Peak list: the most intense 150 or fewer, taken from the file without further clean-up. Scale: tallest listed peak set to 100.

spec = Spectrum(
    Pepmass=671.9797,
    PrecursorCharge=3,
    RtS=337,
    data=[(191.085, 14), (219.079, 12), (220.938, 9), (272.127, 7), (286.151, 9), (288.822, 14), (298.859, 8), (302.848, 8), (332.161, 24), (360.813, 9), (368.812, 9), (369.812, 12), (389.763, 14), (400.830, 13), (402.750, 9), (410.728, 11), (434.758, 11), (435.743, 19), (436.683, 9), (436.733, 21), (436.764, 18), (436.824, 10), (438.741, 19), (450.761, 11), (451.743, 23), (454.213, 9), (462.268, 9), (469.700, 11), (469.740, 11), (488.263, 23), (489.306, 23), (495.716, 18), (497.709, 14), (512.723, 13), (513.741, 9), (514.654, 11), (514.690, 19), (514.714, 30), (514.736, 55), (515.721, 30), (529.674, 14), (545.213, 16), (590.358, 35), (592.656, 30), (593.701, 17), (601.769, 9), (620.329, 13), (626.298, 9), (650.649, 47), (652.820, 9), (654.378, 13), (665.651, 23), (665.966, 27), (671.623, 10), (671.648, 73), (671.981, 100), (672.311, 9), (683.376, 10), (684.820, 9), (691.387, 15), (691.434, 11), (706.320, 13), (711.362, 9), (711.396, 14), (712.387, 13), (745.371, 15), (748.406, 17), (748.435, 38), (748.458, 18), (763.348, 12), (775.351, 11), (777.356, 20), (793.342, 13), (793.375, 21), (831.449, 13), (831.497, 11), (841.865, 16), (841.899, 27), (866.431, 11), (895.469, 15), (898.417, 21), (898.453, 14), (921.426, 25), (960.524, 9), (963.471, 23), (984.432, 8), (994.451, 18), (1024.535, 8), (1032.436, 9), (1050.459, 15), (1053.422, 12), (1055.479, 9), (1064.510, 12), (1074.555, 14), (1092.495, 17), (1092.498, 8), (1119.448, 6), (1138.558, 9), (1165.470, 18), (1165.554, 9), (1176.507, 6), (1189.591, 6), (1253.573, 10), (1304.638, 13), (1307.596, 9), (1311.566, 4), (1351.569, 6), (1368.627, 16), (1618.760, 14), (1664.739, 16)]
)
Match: M[+15.9949]ALEGKDDNEM[+15.9949]GTTSVRK (confidence 99%)
Theoretical neutral mass: 2012.9143 Da | Matched intensity: 30% | Backbone bonds with an ion: 11 of 17 | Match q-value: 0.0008
Matched peaks: 191.085 is a2, 219.079 is b2, 332.161 is b3, 489.306 is y4, 495.716 is b9++, 590.358 is y5, 650.649 is precursor-CH4SO+++, 665.966 is precursor-H2O+++, 671.981 is precursor+++, 672.311 is precursor+++ isotope, 748.435 is y7, 777.356 is y14++, 841.899 is y15++, 866.431 is y16-CH4SO++, 895.469 is y8, 898.417 is y16++, 1074.555 is y10-CH4SO, 1119.448 is b10, 1138.558 is y10, 1253.573 is y11, 1351.569 is y12-NH3, 1368.627 is y12, 1618.760 is y15-CH4SO, 1664.739 is y15-H2O

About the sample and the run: Digest: trypsin. The mass spectrometer was Q Exactive HF.